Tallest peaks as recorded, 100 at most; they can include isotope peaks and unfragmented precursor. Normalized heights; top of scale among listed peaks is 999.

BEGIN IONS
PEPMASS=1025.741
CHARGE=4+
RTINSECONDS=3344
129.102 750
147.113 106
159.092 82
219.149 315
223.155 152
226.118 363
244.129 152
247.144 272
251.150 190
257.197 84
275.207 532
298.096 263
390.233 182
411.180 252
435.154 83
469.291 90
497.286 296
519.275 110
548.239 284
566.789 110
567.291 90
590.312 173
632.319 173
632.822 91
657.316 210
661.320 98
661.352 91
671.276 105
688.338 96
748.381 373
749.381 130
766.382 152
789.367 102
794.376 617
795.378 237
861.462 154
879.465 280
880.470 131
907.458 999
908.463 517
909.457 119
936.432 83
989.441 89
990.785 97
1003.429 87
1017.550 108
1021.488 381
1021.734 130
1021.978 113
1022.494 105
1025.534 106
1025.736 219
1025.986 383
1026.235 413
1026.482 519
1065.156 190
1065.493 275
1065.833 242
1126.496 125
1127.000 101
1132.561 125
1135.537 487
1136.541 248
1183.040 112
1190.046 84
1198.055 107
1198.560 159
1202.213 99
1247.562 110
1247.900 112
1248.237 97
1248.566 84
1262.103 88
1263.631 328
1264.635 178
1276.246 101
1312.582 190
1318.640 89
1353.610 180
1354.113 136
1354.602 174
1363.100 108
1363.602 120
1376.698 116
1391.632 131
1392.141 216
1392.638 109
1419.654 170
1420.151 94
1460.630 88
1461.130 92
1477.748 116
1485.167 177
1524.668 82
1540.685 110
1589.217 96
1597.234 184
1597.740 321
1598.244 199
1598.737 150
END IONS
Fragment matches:
mz,ion
147.113,y1 +K
275.207,y2 +K
390.233,y3 +D
519.275,y4 +E
590.312,y5 +A
661.352,y6 +A
748.381,y7 +S
861.462,y8 +L
1021.488,y9 +C(cam)
1135.537,y10 +N
1263.631,y11 +K
632.319,y11(2+)
1376.698,y12 +I
1477.748,y13 +T
1198.055,y20(2+)
1262.103,y21(2+) +K
1391.632,y24(2+) +GSD
1597.234,y27(2+) +PQW
1065.156,y27(3+)
247.144,b2 +FV
497.286,b4 +IH
657.316,b5 +C(cam)
794.376,b6 +H
907.458,b7 +I
1132.561,b9 +PQ
566.789,b9(2+)
1318.640,b10 +W
688.338,b11(2+) +G
789.367,b13(2+) +SD
1126.496,b18(2+)
1183.040,b19(2+) +L
1247.562,b20(2+) +E
129.102,y1-H2O
257.197,y2-H2O
989.441,b16-NH3(2+)
1353.610,b22-H2O(2+)
219.149,a2
469.291,a4
766.382,a6
879.465,a7
1025.736,parent(4+)
223.155,IH-CO internal
226.118,PQ internal
244.129,DK internal
251.150,IH internal
298.096,HC(cam) internal
411.180,IHC(cam) internal
435.154,HC(cam)H internal
548.239,IHC(cam)H internal
671.276,PQWGSD internal
159.092,imm W
567.291,b9(2+) M+1
632.822,y11(2+) M+1
749.381,y7 M+1
795.378,b6 M+1
880.470,a7 M+1
908.463,b7 M+1
1022.494,y9 M+1
1025.986,parent(4+) M+1
1026.235,parent(4+) M+2
1026.482,parent(4+) M+3
1065.493,y27(3+) M+1
1065.833,y27(3+) M+2
1127.000,b18(2+) M+1
1136.541,y10 M+1
1198.560,y20(2+) M+1
1264.635,y11 M+1
1354.113,b22-H2O(2+) M+1
1392.141,y24(2+) M+1
1392.638,y24(2+) M+2
1597.740,y27(2+) M+1
1598.244,y27(2+) M+2
1598.737,y27(2+) M+3
Peptide matches:
  FVIHC(cam)HIPQWGSDKC(cam)EEQLEETIKNC(cam)LSAAEDKK (confidence 0.99)
Modified residues: carbamidomethylation on C5, carbamidomethylation on C15 and carbamidomethylation on C26
Theoretical neutral mass: 4098.9238 Da
Explained intensity: 84%
From protein: Core histone macro-H2A.2 (MACROH2A2, Q9P0M6)
Location: 272-305
Protein's organism: Homo sapiens
Observed mass: 4098.935 Da

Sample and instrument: The specimen is from Homo sapiens. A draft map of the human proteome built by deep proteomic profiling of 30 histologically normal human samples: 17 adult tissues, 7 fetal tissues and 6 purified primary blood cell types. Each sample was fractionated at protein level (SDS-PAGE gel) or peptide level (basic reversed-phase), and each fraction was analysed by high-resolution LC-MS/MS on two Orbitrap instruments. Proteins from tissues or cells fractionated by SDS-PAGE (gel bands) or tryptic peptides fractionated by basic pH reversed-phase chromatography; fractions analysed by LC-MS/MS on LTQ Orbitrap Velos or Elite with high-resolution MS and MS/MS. Sample conditions: clinical group: histologically normal; time: fetal; material: testis; extract: basic reversed-phase peptide fractionation; method: basic reversed-phase fractionation, LTQ Orbitrap Elite; fraction: 23. Digestion was done with trypsin. Fragmentation = HCD.